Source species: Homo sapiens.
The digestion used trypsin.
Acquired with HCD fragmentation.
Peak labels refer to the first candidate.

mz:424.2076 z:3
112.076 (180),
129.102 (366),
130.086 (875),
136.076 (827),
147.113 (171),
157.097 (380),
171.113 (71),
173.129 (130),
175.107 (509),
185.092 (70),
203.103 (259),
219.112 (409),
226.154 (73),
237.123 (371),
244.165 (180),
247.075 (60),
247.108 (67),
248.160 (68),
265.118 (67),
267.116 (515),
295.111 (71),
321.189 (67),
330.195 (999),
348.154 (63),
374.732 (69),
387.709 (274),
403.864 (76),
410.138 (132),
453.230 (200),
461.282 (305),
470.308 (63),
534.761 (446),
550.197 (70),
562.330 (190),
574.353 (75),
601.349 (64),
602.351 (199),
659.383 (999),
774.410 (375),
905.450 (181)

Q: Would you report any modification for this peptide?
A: Nope.

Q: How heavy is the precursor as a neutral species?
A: (m/z − 1.00728) × 3 = 1269.601 Da.

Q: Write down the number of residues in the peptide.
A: The peptide is 11 residues long.

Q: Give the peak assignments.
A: imm(Y) = 136.076, a2 = 175.107, b2-H2O = 185.092, b2 = 203.103, internal TY-CO = 237.123, internal MD = 247.075, internal TY-H2O = 247.108, internal TY = 265.118, internal YM-CO = 267.116, internal YM = 295.111, y6-H2O²⁺ = 321.189, y6²⁺ = 330.195, b3-H2O = 348.154, y7²⁺ = 387.709, internal YMD = 410.138, y8²⁺ = 453.230, y4 = 461.282, y9²⁺ = 534.761, y5 = 562.330, y6 = 659.383, y7 = 774.410, y8 = 905.450

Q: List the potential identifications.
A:
1. TTYMDPTGKTR - secure